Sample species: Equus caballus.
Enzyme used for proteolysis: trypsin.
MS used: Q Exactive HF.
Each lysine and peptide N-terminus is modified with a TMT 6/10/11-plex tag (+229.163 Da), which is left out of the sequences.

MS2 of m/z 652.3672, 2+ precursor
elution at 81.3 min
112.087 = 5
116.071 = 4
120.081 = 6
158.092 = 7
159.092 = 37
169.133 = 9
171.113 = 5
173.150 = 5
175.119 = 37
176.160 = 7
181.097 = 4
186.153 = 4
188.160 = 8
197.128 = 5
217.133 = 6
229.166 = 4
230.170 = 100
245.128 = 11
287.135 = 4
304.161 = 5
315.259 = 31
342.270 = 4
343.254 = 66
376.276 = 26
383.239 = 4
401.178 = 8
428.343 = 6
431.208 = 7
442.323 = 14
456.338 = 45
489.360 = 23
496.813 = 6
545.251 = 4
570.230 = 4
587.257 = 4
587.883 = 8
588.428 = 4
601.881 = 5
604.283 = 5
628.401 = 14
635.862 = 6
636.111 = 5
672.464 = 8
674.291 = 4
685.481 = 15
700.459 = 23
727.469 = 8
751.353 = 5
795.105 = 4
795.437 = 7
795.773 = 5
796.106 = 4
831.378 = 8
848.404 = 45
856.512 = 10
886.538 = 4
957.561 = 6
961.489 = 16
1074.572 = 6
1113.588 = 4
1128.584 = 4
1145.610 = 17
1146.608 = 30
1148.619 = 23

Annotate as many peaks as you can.
imm R-NH3 at 112.087, imm F at 120.081, y1-NH3 at 158.092, imm W at 159.092, y1 at 175.119, int PF-CO at 217.133, cleaved tag at 230.170, int PF at 245.128, y2-NH3 at 287.135, y2 at 304.161, a1 at 315.259, b1 at 343.254, y3-NH3 at 401.178, a2 at 428.343, int PFW at 431.208, b2 at 456.338, int PFWN at 545.251, y4-NH3 at 587.257, y4 at 604.283, a4 at 672.464, int PFWNE at 674.291, b4 at 700.459, y5 at 751.353, y6-NH3 at 831.378, y6 at 848.404, b5 at 886.538, y7 at 961.489

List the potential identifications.
LLPFWNER, probability 99%
Probable second peptide in the scan: LVWVETPTNPVLK/3 at m/z 652.06, with y1 at 376.276, b2 at 442.323, y2 at 489.360, y3 at 588.428, b3 at 628.401, y4 at 685.481, b4 at 727.469, b5 at 856.512, b6 at 957.561